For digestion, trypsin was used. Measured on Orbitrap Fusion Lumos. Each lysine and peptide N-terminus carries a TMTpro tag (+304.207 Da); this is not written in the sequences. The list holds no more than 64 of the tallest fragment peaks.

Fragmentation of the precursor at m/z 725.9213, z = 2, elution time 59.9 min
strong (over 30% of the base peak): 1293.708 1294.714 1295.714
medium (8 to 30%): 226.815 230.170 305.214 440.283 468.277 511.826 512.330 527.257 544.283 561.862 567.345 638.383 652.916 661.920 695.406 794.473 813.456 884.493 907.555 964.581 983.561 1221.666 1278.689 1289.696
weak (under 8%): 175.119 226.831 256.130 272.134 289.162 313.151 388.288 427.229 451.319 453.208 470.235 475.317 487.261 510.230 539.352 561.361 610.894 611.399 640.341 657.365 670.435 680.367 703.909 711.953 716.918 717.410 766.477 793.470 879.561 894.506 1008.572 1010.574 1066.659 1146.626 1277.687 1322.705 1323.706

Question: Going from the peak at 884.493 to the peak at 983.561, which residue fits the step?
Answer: The step is 99.068; valine (V) has residue mass 99.068 and matches it.

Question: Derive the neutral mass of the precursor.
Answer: 1449.828 Da, found by subtracting 1.00728 from the m/z and multiplying the difference by 2.

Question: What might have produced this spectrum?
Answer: YVAGVLGPTNR
Probability: 0.99

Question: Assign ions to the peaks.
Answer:
  175.119 y1
  289.162 y2
  487.261 y4
  544.283 y5
  657.365 y6
  813.456 y8
  884.493 y9
  983.561 y10
  468.277 b1
  567.345 b2
  638.383 b3
  695.406 b4
  794.473 b5
  907.555 b6
  964.581 b7
  272.134 y2-NH3
  470.235 y4-NH3
  527.257 y5-NH3
  640.341 y6-NH3
  440.283 a1
  539.352 a2
  766.477 a5
  879.561 a6
  716.918 parent-H2O++
  717.410 parent-NH3++
  256.130 int GPT
  313.151 int PTN
  305.214 whole tag

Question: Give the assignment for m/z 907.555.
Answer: The ion b6 gives the peak at m/z 907.555; it corresponds to the first 6 residues (YVAGVL), charge 1+.

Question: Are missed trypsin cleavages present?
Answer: No.